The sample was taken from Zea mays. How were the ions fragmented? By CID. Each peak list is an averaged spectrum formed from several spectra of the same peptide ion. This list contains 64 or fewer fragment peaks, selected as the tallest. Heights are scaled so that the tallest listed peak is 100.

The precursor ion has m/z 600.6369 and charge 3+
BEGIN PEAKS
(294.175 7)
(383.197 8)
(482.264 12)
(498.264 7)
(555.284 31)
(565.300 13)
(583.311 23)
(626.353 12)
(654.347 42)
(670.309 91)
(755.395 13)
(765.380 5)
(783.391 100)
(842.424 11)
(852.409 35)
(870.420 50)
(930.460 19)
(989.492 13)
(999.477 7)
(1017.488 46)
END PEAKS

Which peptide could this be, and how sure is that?
RPEVTAESFIDGGFFK - very high, 99%

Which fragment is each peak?
294.175 = y2, 498.264 = y4, 555.284 = y5, 670.309 = y6, 930.460 = y8, 383.197 = b3, 482.264 = b4, 583.311 = b5, 654.347 = b6, 783.391 = b7, 870.420 = b8, 1017.488 = b9, 565.300 = b5-18, 765.380 = b7-18, 852.409 = b8-18, 999.477 = b9-18, 626.353 = a6, 755.395 = a7, 842.424 = a8, 989.492 = a9

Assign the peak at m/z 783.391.
The ion b7 accounts for m/z 783.391: the first 7 residues (RPEVTAE), charge 1+.

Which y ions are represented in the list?
y2, y4, y5, y6 and y8.

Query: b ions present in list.
b3, b4, b5, b6, b7, b8 and b9.

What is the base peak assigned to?
The m/z 783.391 peak is b7, meaning the first 7 residues (RPEVTAE), charge 1+.